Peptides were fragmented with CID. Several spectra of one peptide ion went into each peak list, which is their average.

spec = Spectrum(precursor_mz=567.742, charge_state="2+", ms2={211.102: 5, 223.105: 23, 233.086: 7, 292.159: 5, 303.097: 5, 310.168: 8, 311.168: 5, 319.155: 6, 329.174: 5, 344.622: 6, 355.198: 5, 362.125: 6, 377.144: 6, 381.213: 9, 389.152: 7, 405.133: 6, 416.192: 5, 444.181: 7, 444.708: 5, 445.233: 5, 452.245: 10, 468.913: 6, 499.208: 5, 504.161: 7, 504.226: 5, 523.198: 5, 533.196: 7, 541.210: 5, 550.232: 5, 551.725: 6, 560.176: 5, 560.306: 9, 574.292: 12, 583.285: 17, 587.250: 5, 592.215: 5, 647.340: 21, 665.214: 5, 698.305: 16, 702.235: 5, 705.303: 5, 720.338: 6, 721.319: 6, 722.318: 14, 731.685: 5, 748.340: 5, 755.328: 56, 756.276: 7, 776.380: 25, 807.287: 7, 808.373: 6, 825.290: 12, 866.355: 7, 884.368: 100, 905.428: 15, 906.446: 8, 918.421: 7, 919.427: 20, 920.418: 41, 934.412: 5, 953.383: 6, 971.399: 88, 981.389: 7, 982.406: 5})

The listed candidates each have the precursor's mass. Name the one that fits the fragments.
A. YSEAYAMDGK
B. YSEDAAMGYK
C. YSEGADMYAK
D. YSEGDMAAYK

D (YSEGDMAAYK).

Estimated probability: 99%
What each peak is: 310.17 is y2, 381.21 is y3, 452.25 is y4, 583.29 is y5, 698.31 is y6, 755.33 is y7, 884.37 is y8, 971.40 is y9, 825.29 is b8, 292.16 is y2-H2O, 866.36 is y8-H2O, 953.38 is y9-H2O, 233.09 is b2-H2O, 362.13 is b3-H2O, 665.21 is b6-H2O, 807.29 is b8-H2O, 223.11 is a2